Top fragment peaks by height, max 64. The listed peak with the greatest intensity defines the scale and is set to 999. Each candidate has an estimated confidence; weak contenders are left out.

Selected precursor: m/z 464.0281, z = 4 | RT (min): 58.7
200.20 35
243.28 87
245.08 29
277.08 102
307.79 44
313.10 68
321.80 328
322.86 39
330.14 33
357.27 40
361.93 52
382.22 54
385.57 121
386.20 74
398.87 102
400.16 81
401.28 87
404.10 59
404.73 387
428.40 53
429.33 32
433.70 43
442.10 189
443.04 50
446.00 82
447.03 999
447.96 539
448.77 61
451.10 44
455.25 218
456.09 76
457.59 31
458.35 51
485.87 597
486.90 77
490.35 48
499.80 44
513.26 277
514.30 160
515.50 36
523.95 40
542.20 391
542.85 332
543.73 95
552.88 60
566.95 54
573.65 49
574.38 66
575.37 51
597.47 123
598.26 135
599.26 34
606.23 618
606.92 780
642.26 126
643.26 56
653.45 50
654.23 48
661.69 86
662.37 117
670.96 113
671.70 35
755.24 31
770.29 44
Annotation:
357.27: y3 +PIK
485.87: y8++
542.20: y9++ +I
606.23: y10++ +Q
670.96: y11++ +E
313.10: b3 +KIA
400.16: b4 +S
513.26: b5 +L
642.26: b6 +E
321.80: b6++
770.29: b7 +Q
523.95: b9++ +IY
597.47: y10-H2O++
382.22: b4-H2O
404.73: y10+++ or y7++
643.26: b6 isotope
Best hit: KIASLEQIYLHSLPIK
Posterior probability: 99%
Lower-ranked matches: none
Chemical formula: C87H145N21O23 | Intensity explained: 37% | Backbone bonds with an ion: 8 of 15 | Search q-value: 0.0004 | Measured neutral mass: 1852.083 Da | Residues the ladder does not order: K1-A3, L10-L13, P14-K16

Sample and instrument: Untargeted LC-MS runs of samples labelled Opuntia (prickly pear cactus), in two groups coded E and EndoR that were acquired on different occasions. The peptides result from digestion with trypsin. Precursor fragmentation: CID. Expect fragment mass errors of up to 0.5 m/z.